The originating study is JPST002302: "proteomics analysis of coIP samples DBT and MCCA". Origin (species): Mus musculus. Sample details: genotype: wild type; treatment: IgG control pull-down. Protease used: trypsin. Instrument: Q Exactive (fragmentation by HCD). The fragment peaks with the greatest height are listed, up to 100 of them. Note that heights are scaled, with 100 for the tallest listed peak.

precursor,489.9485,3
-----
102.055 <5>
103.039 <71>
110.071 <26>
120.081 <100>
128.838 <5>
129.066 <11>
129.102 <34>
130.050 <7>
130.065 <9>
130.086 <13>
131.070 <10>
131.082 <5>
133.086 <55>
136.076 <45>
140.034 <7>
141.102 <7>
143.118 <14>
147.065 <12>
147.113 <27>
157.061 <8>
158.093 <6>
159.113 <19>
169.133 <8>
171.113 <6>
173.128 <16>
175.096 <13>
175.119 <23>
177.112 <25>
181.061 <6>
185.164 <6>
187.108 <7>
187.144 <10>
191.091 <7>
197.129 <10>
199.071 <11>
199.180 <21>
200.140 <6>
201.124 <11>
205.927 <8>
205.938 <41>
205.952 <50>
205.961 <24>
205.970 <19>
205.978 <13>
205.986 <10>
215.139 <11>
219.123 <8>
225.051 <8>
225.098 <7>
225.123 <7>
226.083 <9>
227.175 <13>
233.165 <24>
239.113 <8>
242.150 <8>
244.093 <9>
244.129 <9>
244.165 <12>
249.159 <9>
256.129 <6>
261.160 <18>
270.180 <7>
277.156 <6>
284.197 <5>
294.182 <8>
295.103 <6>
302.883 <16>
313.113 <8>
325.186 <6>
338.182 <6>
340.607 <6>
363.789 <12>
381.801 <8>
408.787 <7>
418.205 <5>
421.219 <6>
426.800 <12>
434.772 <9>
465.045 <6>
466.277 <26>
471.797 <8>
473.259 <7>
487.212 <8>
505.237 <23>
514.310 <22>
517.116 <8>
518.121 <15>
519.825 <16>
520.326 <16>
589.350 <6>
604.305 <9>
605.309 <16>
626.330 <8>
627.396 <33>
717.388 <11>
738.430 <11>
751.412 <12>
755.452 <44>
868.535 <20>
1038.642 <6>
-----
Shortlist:
- (+42.01)-NSSVGLIQLNRPK | good, 85%
Modifications: acetylation on the N-terminus | Chemical formula: C63H110N20O20 | Monoisotopic mass: 1466.8205 Da | Precursor error: +2.1 ppm | Share of listed intensity explained: 21% | Backbone bonds with an ion: 10 of 12
Peak assignments: 129.066 -> a1+ | 129.102 -> y1-H2O+ | 130.086 -> y1-NH3+ | 147.113 -> y1+ | 157.061 -> b1+ | 226.083 -> b2-H2O+ | 244.093 -> b2+ | 244.165 -> y2+ | 313.113 -> b3-H2O+ | 434.772 -> y7++ | 487.212 -> b5+ | 514.310 -> y4+ | 519.825 -> y9++ | 520.326 -> y9++ iso1 | 627.396 -> y5+ | 738.430 -> y6-NH3+ | 755.452 -> y6+ | 868.535 -> y7+ | 1038.642 -> y9+